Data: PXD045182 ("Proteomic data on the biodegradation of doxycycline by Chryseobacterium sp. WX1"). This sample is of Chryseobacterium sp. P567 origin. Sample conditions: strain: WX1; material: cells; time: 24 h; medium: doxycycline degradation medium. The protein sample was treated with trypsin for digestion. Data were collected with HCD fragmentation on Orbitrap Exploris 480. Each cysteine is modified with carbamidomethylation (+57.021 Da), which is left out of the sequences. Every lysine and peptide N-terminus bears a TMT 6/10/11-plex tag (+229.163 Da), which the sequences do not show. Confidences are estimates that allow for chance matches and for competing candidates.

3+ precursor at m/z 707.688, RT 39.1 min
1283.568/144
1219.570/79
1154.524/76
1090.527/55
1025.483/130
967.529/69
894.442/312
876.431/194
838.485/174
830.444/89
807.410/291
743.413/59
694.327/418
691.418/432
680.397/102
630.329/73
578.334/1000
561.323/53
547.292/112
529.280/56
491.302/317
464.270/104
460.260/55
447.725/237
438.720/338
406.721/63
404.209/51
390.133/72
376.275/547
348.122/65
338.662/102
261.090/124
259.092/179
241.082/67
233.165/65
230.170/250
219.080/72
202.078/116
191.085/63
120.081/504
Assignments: 376.275 = y1, 491.302 = y2, 578.334 = y3, 691.418 = y4, 838.485 = y5, 967.529 = y6, 460.260 = b2, 547.292 = b3, 694.327 = b4, 807.410 = b5, 894.442 = b6, 1025.483 = b7, 1154.524 = b8, 1283.568 = b9, 529.280 = b3-H2O, 630.329 = b4-CH4SO, 743.413 = b5-CH4SO, 830.444 = b6-CH4SO, 876.431 = b6-H2O, 1090.527 = b8-CH4SO, 1219.570 = b9-CH4SO, 191.085 = int(SM-CO), 219.080 = int(SM), 241.082 = int(EE-H2O), 259.092 = int(EE), 261.090 = int(ME), 348.122 = int(SME), 390.133 = int(MEE), 120.081 = Imm-F, 230.170 = cleaved tag
Potential peptides: {"TESM[Oxidation]ISMEEFLSDK": "99%"}
Elemental formula: C85[13C]8H151N17[15N]2O32S2
Calculated mass: 2120.0423 Da
Share of listed intensity explained: 83%
Bond coverage: 12 of 13
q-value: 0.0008
Protein: AsnC family transcriptional regulator (EU348_15220, A0A411DQ01)
Position in protein: 134-147